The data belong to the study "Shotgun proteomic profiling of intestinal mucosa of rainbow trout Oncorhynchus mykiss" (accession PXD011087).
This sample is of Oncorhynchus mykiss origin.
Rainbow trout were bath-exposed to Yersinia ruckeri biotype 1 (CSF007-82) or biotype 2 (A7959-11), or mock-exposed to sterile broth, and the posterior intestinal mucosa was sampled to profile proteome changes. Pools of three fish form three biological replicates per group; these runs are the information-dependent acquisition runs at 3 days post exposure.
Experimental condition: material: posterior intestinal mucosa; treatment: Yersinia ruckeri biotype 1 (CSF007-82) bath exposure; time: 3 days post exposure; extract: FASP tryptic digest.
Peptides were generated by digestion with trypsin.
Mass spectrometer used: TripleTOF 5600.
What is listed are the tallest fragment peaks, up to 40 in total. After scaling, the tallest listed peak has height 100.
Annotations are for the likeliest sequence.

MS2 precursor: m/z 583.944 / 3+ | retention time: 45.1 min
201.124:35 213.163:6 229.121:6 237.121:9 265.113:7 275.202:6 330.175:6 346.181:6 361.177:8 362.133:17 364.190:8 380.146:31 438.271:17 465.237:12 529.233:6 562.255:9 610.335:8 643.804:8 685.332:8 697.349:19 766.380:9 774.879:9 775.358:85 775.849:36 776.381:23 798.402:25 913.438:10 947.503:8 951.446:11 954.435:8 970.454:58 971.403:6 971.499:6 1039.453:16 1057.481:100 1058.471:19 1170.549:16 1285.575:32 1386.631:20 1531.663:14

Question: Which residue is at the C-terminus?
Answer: It is lysine (K).

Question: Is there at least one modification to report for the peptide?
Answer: Nope.

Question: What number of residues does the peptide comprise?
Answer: It has 16 residues.

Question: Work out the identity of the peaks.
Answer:
438.27	y3
697.35	y6
798.40	y7
913.44	y8
970.45	y9
1057.48	y10
1170.55	y11
1285.58	y12
1386.63	y13
775.36	y14^2
201.12	b2
364.19	b3
465.24	b4
1039.45	y10-18
1531.66	y14-18
346.18	b3-18
562.26	b5-18
229.12	int(DI)
362.13	int(YTD-18)
380.15	int(YTD)

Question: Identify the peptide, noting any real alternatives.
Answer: SLYTDISGDTSGDYKK - 0.99